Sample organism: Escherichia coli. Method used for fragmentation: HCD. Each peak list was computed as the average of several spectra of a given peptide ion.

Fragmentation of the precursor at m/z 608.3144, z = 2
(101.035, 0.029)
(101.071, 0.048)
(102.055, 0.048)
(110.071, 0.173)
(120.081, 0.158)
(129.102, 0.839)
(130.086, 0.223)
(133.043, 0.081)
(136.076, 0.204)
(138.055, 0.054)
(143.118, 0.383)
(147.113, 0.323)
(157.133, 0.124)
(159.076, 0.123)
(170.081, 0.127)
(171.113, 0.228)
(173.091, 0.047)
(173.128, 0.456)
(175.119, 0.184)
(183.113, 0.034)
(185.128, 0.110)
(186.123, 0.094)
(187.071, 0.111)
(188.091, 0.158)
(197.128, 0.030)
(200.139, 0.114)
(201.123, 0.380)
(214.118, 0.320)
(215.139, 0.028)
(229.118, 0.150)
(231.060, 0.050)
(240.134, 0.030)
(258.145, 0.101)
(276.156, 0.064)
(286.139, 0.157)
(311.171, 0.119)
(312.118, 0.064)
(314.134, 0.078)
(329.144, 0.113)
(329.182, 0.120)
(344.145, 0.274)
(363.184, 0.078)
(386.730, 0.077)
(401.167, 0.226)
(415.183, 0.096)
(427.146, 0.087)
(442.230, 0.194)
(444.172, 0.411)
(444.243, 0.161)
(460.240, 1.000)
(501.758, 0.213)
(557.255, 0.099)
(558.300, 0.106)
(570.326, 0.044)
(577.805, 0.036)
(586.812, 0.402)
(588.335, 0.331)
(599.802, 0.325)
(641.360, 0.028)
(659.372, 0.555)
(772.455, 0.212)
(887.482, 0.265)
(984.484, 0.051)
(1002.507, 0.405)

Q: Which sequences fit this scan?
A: (carb)-GLDDLAKPSEK (confidence 99%)

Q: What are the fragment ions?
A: y4 (460.240) | y1-18 (129.102) | y6 (659.372) | b4 (444.172) | y9 (1002.507) | LD-28 internal (201.123) | y5 (588.335) | prec-17(2+) (599.802) | y1 (147.113) | b2 (214.118) | LDD internal (344.145) | y8 (887.482) | y1-17 (130.086) | y9(2+) (501.758) | y7 (772.455) | y4-18 (442.230) | y8(2+) (444.243) | LD internal (229.118) | LA-28 internal (157.133) | AK internal (200.139) | b3 (329.144) | LA internal (185.128) | y10(2+) (558.300) | y2-18 (258.145) | b5 (557.255) | DDLA internal (415.183) | a2 (186.123) | PSE internal (314.134) | y3 (363.184) | y7(2+) (386.730) | y2 (276.156) | DD internal (231.060) | Imm-E (102.055) | y5-18 (570.326) | b1 (101.035) | y6-18 (641.360)

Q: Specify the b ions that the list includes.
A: b1, b2, b3, b4 and b5.

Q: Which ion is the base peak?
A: m/z 460.240: y4, the last 4 residues (PSEK), charge 1+.